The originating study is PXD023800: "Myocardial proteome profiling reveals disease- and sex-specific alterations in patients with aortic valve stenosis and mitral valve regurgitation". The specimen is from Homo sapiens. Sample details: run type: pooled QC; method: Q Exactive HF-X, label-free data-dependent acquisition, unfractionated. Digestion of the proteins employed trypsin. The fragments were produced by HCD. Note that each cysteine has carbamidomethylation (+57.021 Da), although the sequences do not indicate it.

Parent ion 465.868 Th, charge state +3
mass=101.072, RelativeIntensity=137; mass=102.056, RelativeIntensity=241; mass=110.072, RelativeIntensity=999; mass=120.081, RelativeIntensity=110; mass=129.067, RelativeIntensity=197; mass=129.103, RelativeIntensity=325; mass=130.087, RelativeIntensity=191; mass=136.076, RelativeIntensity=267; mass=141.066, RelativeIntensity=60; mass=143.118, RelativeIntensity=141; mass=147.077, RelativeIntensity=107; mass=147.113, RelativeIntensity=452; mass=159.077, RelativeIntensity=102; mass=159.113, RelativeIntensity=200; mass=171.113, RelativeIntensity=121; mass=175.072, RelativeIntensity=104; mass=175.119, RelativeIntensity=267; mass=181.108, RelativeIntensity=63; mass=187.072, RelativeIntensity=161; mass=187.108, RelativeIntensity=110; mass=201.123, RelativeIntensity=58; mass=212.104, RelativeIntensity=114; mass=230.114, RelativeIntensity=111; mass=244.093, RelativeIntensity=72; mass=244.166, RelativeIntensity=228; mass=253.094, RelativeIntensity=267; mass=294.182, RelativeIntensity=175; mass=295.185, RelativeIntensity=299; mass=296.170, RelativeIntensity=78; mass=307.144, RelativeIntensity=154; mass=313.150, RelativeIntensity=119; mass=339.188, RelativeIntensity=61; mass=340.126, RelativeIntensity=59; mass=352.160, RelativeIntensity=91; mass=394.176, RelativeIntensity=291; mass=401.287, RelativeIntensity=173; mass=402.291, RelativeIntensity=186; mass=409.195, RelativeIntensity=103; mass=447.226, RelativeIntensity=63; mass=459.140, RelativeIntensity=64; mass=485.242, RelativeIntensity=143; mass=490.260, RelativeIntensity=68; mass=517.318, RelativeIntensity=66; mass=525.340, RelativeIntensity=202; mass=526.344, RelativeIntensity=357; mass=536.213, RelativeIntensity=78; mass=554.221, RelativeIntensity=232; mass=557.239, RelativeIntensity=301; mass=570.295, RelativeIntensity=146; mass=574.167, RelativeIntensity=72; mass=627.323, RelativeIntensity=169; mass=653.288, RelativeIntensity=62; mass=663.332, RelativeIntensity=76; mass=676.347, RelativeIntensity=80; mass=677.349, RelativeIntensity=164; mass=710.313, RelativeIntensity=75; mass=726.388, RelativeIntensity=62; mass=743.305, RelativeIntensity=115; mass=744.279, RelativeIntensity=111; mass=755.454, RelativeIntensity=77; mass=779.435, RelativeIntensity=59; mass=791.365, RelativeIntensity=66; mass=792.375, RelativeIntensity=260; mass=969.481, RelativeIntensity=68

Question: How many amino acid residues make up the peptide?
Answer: Length: 12 residues.

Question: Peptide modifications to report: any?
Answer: No reportable modification.

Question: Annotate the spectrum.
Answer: 147.113 = y1 | 307.144 = y2 | 394.176 = y3 | 557.239 = y4 | 743.305 = y6 | 352.160 = b3 | 554.221 = b5 | 653.288 = b6 | 710.313 = b7 | 129.103 = y1-H2O | 130.087 = y1-NH3 | 536.213 = b5-H2O | 187.108 = a2 | 340.126 = internal DHS | 102.056 = imm E | 110.072 = imm H | 136.076 = imm Y

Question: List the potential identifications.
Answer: VDHSDVGEYSCK (almost certain)
Apparently also in the isolation window: AGEGLDQVHNSAAK [z=3] - 129.067 = b2 | 490.260 = y5 | 627.323 = y6 | 726.388 = y7 | 969.481 = y9